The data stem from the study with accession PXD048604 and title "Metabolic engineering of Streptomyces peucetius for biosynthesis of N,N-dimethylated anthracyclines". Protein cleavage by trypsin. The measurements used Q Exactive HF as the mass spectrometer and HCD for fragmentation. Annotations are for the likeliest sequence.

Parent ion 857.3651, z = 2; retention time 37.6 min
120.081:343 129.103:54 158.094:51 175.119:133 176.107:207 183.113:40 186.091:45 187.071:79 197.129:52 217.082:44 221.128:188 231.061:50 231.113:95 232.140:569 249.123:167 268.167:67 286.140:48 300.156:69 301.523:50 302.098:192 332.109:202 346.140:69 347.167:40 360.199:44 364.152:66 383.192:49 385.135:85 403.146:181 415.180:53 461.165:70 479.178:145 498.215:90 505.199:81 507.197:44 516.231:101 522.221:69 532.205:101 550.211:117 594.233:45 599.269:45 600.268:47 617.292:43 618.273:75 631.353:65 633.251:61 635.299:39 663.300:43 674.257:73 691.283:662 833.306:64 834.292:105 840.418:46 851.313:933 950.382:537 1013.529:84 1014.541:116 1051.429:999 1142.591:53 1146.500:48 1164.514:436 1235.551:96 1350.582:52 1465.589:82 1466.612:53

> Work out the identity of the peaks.
175.119  y1
232.140  y2
347.167  y3
507.197  y4
594.233  y5
691.283  y6
851.313  y7
950.382  y8
1051.429  y9
1164.514  y10
1235.551  y11
1350.582  y12
249.123  b2
364.152  b3
479.178  b4
550.211  b5
663.300  b6
158.094  y1-NH3
674.257  y6-NH3
833.306  y7-H2O
834.292  y7-NH3
1146.500  y10-H2O
231.113  b2-H2O
346.140  b3-H2O
461.165  b4-H2O
532.205  b5-H2O
221.128  a2
522.221  a5
635.299  a6
187.071  internal DA
217.082  internal TD
231.061  internal DD
300.156  internal DAL
302.098  internal DDA
332.109  internal TDD
403.146  internal TDDA
415.180  internal DDAL
120.081  immonium F

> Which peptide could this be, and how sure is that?
FTDDALTVC[+57.0215]PSC[+57.0215]DGR (confidence 0.99)

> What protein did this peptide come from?
FmdB family transcriptional regulator (OGH68_15025, A0ABY6I7E9), residues 21 to 35.

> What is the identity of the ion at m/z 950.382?
Ion: y8. m/z: 950.382. Corresponds to the last 8 residues (VCPSCDGR), charge 1+.

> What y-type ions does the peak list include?
y1, y2, y3, y4, y5, y6, y7, y8, y9, y10, y11 and y12.

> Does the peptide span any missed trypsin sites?
None.